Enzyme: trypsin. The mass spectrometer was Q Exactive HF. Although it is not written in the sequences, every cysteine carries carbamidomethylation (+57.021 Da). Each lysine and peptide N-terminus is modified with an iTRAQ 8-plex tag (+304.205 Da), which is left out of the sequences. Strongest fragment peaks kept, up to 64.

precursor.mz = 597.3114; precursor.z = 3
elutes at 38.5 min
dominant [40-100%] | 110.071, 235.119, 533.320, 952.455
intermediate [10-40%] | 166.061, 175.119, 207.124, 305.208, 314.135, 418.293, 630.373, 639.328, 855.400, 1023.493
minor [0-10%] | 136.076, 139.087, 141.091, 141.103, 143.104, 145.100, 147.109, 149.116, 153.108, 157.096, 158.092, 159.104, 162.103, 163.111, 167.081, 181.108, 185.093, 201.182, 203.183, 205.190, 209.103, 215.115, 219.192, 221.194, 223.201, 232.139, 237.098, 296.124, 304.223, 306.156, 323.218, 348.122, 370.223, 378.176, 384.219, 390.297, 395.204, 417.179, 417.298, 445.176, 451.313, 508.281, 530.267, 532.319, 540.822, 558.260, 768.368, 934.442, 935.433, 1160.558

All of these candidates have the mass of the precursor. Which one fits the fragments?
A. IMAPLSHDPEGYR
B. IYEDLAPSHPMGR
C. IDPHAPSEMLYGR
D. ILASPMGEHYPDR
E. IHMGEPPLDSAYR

C - IDPHAPSEMLYGR. For the b and y ions, the match counts are 3 for A, 3 for B, 14 for C, 2 for D and 2 for E.

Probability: 0.99
Ion assignments:
y1	175.119
y2	232.139
y3	395.204
y4	508.281
y5	639.328
y6	768.368
y7	855.400
y8	952.455
y9	1023.493
y10	1160.558
b1	418.293
b2	533.320
b3	630.373
b4++	384.219
y1-NH3	158.092
y2-NH3	215.115
y3-NH3	378.176
y8-H2O	934.442
y8-NH3	935.433
a1	390.297
int. PS-CO	157.096
int. PS-H2O	167.081
int. HA-CO	181.108
int. PS	185.093
int. PH-CO	207.124
int. HA	209.103
int. PH	235.119
int. PSE-H2O	296.124
int. PHA	306.156
int. PSE	314.135
int. SEM	348.122
int. PSEM	445.176
int. PSEML	558.260
imm. H	110.071
imm. Y	136.076